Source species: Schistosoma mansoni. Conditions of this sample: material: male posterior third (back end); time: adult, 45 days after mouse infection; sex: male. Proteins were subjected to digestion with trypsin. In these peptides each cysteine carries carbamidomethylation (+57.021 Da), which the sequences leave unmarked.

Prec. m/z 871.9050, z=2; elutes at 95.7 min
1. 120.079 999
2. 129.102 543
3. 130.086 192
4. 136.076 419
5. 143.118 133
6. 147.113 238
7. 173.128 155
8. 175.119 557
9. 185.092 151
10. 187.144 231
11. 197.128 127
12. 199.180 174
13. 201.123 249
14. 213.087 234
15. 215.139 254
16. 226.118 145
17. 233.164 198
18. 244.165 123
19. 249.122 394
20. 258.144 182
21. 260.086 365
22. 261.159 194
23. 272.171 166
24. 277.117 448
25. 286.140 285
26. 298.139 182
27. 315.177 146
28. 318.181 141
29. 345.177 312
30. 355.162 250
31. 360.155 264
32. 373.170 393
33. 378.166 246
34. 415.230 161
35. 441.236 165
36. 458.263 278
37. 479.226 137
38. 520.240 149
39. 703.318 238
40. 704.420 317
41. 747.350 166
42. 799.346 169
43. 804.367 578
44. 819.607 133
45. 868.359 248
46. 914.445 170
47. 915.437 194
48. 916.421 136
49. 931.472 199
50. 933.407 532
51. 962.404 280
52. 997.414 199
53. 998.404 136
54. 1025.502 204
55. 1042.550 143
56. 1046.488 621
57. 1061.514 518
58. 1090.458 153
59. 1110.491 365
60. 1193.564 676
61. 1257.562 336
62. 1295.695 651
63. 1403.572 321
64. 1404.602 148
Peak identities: 120.079 = Imm-F | 129.102 = y1-H2O | 130.086 = y1-NH3 | 147.113 = y1 | 173.128 = a2 | 201.123 = b2 | 260.086 = internal SDG | 286.140 = internal DGL | 298.139 = b3-H2O | 318.181 = internal GLF | 345.177 = a4 | 355.162 = b4-H2O | 373.170 = b4 | 415.230 = y4-CH4SO | 479.226 = y4 | 703.318 = y6-CH4SO | 804.367 = y7-CH4SO | 868.359 = y7 | 933.407 = y8-CH4SO | 997.414 = y8 | 1046.488 = y9-CH4SO | 1110.491 = y9 | 1193.564 = y10-CH4SO | 1257.562 = y10
Candidates, best first:
1) LSDGLFLETCQNM(+15.99)AK 99%
Mods: oxidation on M13
Molecular formula: C73H119N19O26S2
Explained intensity: 47%
Backbone bonds with an ion: 8 of 14
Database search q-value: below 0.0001
From protein: Isocitrate dehydrogenase [NAD] subunit, mitochondrial (A0A3Q0KCX7)
Residues: 213-227
Organism: Schistosoma mansoni
Observed mass: 1741.795 Da